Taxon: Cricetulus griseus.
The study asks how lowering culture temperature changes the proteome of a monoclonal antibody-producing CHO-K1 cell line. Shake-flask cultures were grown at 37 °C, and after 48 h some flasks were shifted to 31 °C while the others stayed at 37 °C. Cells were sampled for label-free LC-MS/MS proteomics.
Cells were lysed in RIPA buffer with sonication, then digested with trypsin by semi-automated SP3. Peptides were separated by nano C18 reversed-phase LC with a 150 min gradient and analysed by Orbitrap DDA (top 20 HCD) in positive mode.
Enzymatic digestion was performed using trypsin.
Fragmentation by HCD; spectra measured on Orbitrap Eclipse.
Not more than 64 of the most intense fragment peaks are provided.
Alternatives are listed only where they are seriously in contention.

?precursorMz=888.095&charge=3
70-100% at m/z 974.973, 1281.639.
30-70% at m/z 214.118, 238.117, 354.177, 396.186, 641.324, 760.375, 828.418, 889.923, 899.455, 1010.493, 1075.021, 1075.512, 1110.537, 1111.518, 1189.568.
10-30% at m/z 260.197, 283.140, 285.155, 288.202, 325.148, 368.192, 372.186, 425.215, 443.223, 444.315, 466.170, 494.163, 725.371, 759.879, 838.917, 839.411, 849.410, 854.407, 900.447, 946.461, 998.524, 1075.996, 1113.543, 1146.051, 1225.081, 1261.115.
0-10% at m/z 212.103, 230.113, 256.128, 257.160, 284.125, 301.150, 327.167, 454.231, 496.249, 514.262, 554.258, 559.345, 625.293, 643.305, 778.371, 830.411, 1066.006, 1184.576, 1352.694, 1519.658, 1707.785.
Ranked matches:
- AAAASAAEAGIATSGTEGERDTDDALLK - 0.99
Modified residues: none
Formula: C108H180N32O46
Share of listed intensity explained: 48%
Bond coverage: 14 of 27
Observed mass: 2661.263 Da
Marked peaks: y19^2 (974.973); y22^2 (1110.537); b3 (214.118); y24^2 (1189.568); y20^2 (1010.493); y21^2 (1075.021); y17^2 (889.923); y14^2 (760.375); b5-H2O (354.177); y23^2 (1146.051); y16^2 (854.407); b6-H2O (425.215); b4 (285.155); b5 (372.186); y18^2 (946.461); y2 (260.197); b6 (443.223); y4 (444.315); y25^2 (1225.081); internal AAS (230.113); y21-H2O^2 (1066.006); a4 (257.160); internal AAS-H2O (212.103); internal AAAS (301.150); y16 (1707.785); y5 (559.345); b8 (643.305); b7-H2O (496.249); b8-H2O (625.293); b7 (514.262)